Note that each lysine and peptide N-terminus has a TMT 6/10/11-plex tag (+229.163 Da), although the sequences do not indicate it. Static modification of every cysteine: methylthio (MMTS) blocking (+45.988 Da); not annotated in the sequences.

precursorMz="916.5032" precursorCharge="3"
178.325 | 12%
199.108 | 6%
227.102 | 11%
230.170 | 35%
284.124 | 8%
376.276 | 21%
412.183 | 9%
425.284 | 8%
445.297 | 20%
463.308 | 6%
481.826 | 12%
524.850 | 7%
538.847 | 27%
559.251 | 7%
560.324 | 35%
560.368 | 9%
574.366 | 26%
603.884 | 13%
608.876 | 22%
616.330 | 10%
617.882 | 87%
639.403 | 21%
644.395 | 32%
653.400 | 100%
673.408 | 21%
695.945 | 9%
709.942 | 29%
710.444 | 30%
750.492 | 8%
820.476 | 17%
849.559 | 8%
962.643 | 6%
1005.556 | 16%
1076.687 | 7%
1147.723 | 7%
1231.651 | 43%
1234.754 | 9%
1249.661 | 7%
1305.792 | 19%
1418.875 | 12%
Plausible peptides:
1) YKVLNASAIPEGQFIDS(+79.97)K - 0.99
PTMs: phosphorylation on S17
Chemical formula: C114[13C]12H203N25[15N]3O37P
Error: -1.4 ppm
Intensity explained: 89%
Backbone bonds with an ion: 9 of 17
Precursor neutral mass: 2746.488 Da
Residues the ladder does not order: Y1-K2, P10-S17
What each peak is:
178.325 | 12% none
199.108 | 6% PE-CO internal
227.102 | 11% PE internal
230.170 | 35% whole tag
284.124 | 8% PEG internal
376.276 | 21% y1
412.183 | 9% PEGQ internal
425.284 | 8% b3 2+
445.297 | 20% y2-H3PO4
463.308 | 6% none
481.826 | 12% b4 2+
524.850 | 7% none
538.847 | 27% b5 2+
559.251 | 7% PEGQF internal
560.324 | 35% y3-H3PO4
560.368 | 9% none
574.366 | 26% b6 2+
603.884 | 13% none
608.876 | 22% b7-H2O 2+
616.330 | 10% y9-H3PO4 2+
617.882 | 87% b7 2+
639.403 | 21% none
644.395 | 32% b8-H2O 2+
653.400 | 100% b8 2+
673.408 | 21% y4-H3PO4
695.945 | 9% none
709.942 | 29% b9 2+
710.444 | 30% b9 2+ 13C
750.492 | 8% b2
820.476 | 17% y5-H3PO4
849.559 | 8% b3
962.643 | 6% b4
1005.556 | 16% y7-H3PO4
1076.687 | 7% b5
1147.723 | 7% b6
1231.651 | 43% y9-H3PO4
1234.754 | 9% b7
1249.661 | 7% none
1305.792 | 19% b8
1418.875 | 12% b9

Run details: Organism(s): Mus musculus. Recorded for this sample: strain: C57BL/6J; material: quadriceps muscle; extract: TiO2 phosphopeptide enrichment (acetyl-lysine flow-through); sex: male; mixed groups: young, aged, aged + Corylin, pooled reference. The proteins underwent trypsin digestion. The mass spectrometer used for acquisition was Orbitrap Fusion Lumos.